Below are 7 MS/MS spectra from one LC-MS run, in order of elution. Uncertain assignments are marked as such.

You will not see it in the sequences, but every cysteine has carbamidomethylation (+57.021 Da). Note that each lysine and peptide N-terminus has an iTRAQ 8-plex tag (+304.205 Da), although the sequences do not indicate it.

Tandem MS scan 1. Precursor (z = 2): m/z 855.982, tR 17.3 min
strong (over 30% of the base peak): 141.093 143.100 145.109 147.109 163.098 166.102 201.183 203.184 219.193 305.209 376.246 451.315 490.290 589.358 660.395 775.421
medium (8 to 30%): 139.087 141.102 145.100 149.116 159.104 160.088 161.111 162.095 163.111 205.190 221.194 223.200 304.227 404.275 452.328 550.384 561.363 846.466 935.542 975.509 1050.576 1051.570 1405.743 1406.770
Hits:
1) ANVAN[Deamidated]AEANVK as its M+1 isotope (confidence 90%)
Fragment annotation:
ion	m/z
b2	490.290
b1	376.246
y1	451.315
b3	589.358
b4	660.395
b5	775.421
whole tag	305.209
a3	561.363
y6	935.542
b6	846.466
y2	550.384
y7 M+1	1051.570
b7	975.509
y7	1050.576

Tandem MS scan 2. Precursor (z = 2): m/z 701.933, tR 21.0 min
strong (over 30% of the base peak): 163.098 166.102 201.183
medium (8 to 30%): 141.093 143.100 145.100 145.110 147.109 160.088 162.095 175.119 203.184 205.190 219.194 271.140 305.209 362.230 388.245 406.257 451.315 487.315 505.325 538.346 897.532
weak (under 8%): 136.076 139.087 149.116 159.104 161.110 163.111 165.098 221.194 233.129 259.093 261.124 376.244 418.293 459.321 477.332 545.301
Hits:
1) TVPYVSK as its M+1 isotope (confidence 60%)
Fragment annotation:
ion	m/z
b1	406.257
b2	505.325
y5	897.532
whole tag	305.209
y1	451.315
y2	538.346
b2-H2O	487.315
a2	477.332
immonium Y	136.076

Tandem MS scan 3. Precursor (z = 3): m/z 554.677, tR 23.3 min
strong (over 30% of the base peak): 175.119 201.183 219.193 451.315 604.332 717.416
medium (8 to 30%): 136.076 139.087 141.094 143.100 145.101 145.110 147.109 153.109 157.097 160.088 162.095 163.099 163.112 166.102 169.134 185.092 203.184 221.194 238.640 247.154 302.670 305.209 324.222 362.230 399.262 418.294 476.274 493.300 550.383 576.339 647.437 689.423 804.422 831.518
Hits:
1) GNQLIPSPVK as its M+1 isotope (confidence 99%)
Fragment annotation:
ion	m/z
b3	604.332
y1	451.315
b4	717.416
y3++	324.222
y3	647.437
y5	831.518
b2	476.274
whole tag	305.209
a4	689.423
a3	576.339
b1	362.230
y2	550.383

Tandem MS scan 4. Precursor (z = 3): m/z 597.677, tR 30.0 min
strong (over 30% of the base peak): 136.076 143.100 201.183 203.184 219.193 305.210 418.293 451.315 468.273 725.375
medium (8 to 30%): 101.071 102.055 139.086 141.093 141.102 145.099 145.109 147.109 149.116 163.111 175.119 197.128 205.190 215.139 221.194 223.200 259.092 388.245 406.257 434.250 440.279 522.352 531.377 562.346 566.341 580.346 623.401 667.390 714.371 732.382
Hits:
1) YQEITAITDK as its M+1 isotope (confidence 99%)
Fragment annotation:
ion	m/z
y1	451.315
immonium Y	136.076
b1	468.273
b3	725.375
whole tag	305.210
immonium E	102.055
y3	667.390
immonium Q	101.071
y2	566.341
a1	440.279

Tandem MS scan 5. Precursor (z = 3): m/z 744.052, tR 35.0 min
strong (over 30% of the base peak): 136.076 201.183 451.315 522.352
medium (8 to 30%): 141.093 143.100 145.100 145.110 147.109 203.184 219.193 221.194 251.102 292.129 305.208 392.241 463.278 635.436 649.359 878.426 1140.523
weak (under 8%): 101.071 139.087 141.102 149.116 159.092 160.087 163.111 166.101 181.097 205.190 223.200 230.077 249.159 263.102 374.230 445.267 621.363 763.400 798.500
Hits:
1) SAWNDFDYQYIAK as its M+1 isotope (confidence 98%)
Fragment annotation:
ion	m/z
immonium Y	136.076
y2	522.352
y1	451.315
b7	1140.523
b5	878.426
b2	463.278
y3	635.436
b1	392.241
internal-YQ	292.129
whole tag	305.208
b3	649.359
y4	798.500
immonium Q	101.071
b4	763.400
immonium W	159.092
internal-DF	263.102
b2-H2O	445.267
internal-ND	230.077
a3	621.363

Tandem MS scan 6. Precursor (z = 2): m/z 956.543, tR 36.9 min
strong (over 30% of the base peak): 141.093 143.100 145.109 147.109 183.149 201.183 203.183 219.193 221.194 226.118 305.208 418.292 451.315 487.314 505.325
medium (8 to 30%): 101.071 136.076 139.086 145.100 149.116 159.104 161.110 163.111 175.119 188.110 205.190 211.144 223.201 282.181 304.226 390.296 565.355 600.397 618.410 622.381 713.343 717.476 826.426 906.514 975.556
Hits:
1) LSIVEEAGWGNK as its M+1 isotope (confidence 99%)
Fragment annotation:
ion	m/z
b1	418.292
y1	451.315
whole tag	305.208
b2	505.325
b2-H2O	487.314
b3	618.410
y3	622.381
b3-H2O	600.397
a1	390.296
b4	717.476
y2	565.355
b6	975.556

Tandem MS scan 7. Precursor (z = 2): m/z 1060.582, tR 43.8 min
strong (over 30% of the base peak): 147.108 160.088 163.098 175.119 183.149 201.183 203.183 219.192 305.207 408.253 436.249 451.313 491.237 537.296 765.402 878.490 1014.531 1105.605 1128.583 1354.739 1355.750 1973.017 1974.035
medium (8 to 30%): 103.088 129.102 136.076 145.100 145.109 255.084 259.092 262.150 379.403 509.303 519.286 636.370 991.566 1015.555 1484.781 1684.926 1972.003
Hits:
1) MTVELINPIAIEQGMR as its M+1 isotope (confidence 99%)
Fragment annotation:
ion	m/z
b1	436.249
b4	765.402
b5	878.490
y1	175.119
y4	491.237
y9	1014.531
b7	1105.605
y10	1128.583
a1	408.253
y12 M+1	1355.750
y12	1354.739
b2	537.296
b6	991.566
a2	509.303
b2-H2O	519.286
b3	636.370

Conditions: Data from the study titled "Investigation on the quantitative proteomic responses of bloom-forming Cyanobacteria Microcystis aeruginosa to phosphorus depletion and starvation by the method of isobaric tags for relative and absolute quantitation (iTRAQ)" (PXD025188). Sample organism: Microcystis aeruginosa. Cells ground in liquid nitrogen, TCA/acetone precipitation, SDT lysis, FASP trypsin digestion, 8-plex iTRAQ labelling, pooled, SCX fractionation into 15 fractions, C18 nanoLC-MS/MS (60 min) on Q Exactive, positive mode, top-10 HCD. The sample: strain: FACHB-905; material: cells; medium: BG-11 with varied phosphorus; time: 7 days; mixed conditions: phosphorus 5.4 mg/L (2 replicates), 0.054 mg/L (3 replicates), 0 mg/L (3 replicates); fraction: SCX fraction 6. The enzyme used for digestion was trypsin. Recorded with HCD fragmentation (instrument: Q Exactive HF).